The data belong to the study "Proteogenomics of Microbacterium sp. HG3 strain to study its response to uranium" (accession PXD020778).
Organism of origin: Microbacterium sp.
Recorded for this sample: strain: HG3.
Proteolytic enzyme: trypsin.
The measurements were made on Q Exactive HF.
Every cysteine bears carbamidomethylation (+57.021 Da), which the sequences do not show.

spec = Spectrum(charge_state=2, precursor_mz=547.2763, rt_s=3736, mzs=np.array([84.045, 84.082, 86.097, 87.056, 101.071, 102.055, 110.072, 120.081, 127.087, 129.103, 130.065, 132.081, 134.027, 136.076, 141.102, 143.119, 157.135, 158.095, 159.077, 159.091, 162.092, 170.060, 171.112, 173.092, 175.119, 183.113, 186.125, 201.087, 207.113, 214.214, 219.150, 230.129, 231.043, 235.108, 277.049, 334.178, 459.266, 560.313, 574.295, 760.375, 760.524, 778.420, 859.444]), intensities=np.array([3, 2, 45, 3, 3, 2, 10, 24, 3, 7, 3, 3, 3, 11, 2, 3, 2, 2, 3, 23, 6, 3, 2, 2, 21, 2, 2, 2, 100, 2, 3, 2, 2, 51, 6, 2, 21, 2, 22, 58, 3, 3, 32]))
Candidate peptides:
- SFVWDNGIR - 99%
Formula: C50H72N14O14
Mass error: +2.6 ppm
Matched intensity: 81%
Neutral mass: 1092.538 Da
Residues whose order the peaks leave open: S1-F2, N6-I8
Peaks accounted for:
ion	m/z
y1	175.119
y4	459.266
y5	574.295
y6	760.375
y7	859.444
b2	235.108
b3	334.178
y1-NH3	158.095
a2	207.113
int. GI-CO	143.119
int. GI	171.112
immonium L/I	86.097
immonium N	87.056
immonium F	120.081
immonium W	159.091